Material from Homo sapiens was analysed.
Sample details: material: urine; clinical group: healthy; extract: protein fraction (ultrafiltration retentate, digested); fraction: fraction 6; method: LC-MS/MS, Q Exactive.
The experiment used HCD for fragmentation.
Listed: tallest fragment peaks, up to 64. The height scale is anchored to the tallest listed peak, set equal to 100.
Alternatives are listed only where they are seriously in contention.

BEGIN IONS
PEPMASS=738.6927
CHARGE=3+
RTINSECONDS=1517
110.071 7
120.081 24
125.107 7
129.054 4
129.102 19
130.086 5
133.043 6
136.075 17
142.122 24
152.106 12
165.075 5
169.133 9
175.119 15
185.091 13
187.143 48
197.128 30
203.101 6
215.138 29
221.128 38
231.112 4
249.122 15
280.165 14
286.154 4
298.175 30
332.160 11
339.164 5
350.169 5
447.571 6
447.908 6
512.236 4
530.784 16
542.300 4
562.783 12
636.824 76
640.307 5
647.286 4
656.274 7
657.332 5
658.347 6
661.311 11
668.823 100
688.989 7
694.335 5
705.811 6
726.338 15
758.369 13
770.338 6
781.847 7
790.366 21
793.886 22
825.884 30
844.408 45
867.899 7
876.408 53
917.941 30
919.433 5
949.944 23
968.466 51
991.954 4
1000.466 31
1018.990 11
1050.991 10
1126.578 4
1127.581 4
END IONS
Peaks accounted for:
- 175.119: y1+ +R
- 968.466: y7+
- 562.783: y8++ +R
- 668.823: y10++ +PD
- 726.338: y11++ +D
- 790.366: y12++ +Q
- 825.884: y13++ +A
- 876.408: y14++ +T
- 949.944: y15++ +F
- 1000.466: y16++ +T
- 1050.991: y17++ +T
- 215.138: b2+ +LT
- 530.784: y8-CH4SO++
- 636.824: y10-CH4SO++
- 694.335: y11-CH4SO++
- 758.369: y12-CH4SO++
- 781.847: y12-NH3++
- 793.886: y13-CH4SO++
- 844.408: y14-CH4SO++
- 867.899: y14-NH3++
- 917.941: y15-CH4SO++
- 991.954: y16-NH3++
- 1018.990: y17-CH4SO++
- 197.128: b2-H2O+
- 298.175: b3-H2O+
- 770.338: b13-NH3++
- 187.143: a2+
- 185.091: TT-H2O internal
- 203.101: TT internal
- 221.128: TF-CO internal
- 231.112: TF-H2O internal
- 249.122: TF internal
- 332.160: TTF-H2O internal
- 350.169: TTF internal
- 120.081: immonium F
- 136.075: immonium Y
Proposed sequence: LTTFTAQDPDRYM[+15.9949]QQNIR (confident, 99%)
Modified residues: oxidation on M13 | Monoisotopic mass: 2213.0535 Da | Precursor error: +1.2 ppm | Bonds covered: 11 of 17 | Organism: Homo sapiens | Observed mass: 2213.056 Da